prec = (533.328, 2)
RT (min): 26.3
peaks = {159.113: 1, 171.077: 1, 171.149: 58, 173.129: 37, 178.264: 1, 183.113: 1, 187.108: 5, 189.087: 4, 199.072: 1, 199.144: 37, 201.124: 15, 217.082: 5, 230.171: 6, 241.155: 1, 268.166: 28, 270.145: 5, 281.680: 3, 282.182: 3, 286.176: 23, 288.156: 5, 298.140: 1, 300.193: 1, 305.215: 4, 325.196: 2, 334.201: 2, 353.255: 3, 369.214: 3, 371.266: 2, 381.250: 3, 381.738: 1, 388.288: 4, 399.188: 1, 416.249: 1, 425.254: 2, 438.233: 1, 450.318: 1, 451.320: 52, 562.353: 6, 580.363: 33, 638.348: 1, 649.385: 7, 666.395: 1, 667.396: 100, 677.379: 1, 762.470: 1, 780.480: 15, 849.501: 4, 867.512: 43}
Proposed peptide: VVSLSEK(tmtpro)
Match confidence: firm, 99%
Runners-up: nothing close
Mods: a TMTpro tag on K7
Formula: C41[13C]7H85N9[15N]2O15
Calculated monoisotopic mass: 1064.6402 Da
Species: Mus musculus
Neutral mass: 1064.641 Da
Identified fragments:
  159.113 internal-VS-CO
  171.149 a2+
  173.129 internal-SL-CO
  183.113 internal-SL-H2O
  187.108 internal-VS
  189.087 internal-SE-CO
  199.072 internal-SE-H2O
  199.144 b2+
  201.124 internal-SL
  217.082 internal-SE
  268.166 b3-H2O+
  270.145 internal-SLS-H2O
  282.182 internal-VSL-H2O
  286.176 b3+
  288.156 internal-SLS
  300.193 internal-VSL
  305.215 whole tag
  381.250 b4-H2O+
  381.738 y4-H2O++
  425.254 y5-H2O++
  451.320 y1+
  562.353 y2-H2O+
  580.363 y2+
  649.385 y3-H2O+
  667.396 y3+
  762.470 y4-H2O+
  780.480 y4+
  849.501 y5-H2O+
  867.512 y5+

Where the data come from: The biological source of the sample is Mus musculus. Recorded for this sample: material: heart. Protease used: trypsin. Mass spectrometer Orbitrap Fusion Lumos, fragmentation HCD.